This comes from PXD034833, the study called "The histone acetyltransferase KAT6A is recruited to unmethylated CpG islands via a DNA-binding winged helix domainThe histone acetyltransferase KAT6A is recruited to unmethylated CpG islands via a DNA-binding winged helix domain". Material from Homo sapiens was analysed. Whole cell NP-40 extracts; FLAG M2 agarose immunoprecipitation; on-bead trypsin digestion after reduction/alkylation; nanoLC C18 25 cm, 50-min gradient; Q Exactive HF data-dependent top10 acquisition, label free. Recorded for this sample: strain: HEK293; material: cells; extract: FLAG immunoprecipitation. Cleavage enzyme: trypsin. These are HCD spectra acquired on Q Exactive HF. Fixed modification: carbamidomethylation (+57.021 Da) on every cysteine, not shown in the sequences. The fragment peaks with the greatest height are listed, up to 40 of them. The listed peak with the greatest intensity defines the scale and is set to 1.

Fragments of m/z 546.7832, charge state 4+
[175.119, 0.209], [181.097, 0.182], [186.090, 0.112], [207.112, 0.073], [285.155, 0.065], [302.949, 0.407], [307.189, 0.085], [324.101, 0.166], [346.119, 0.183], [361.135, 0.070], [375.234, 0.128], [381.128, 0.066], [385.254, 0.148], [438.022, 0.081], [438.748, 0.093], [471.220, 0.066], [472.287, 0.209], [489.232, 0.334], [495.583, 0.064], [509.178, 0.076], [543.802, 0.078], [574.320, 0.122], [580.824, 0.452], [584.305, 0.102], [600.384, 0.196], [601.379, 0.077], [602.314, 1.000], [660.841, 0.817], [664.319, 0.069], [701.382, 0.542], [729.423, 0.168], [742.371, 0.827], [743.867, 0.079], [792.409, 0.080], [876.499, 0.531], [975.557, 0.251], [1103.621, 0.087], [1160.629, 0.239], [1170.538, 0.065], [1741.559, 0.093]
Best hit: KSSGEIVYCGQVFEKSPLR (0.99)
PTMs: only the fixed ones
Error: -0.4 ppm
Intensity explained: 81%
Cleavages seen: 13 of 18
Taxon: Homo sapiens
Neutral mass: 2183.104 Da
Annotation: 175.119 y1+, 385.254 y3+, 472.287 y4+, 600.384 y5+, 729.423 y6+, 876.499 y7+, 438.748 y7++, 975.557 y8+, 1103.621 y9+, 1160.629 y10+, 580.824 y10++, 660.841 y11++, 742.371 y12++, 489.232 b5+, 602.314 b6+, 701.382 b7+, 543.802 y9-NH3++, 285.155 b3-H2O+, 471.220 b5-H2O+, 584.305 b6-H2O+, 574.320 a6+, 324.101 YC internal, 346.119 CGQ internal, 361.135 SSGE internal, 509.178 YCGQ internal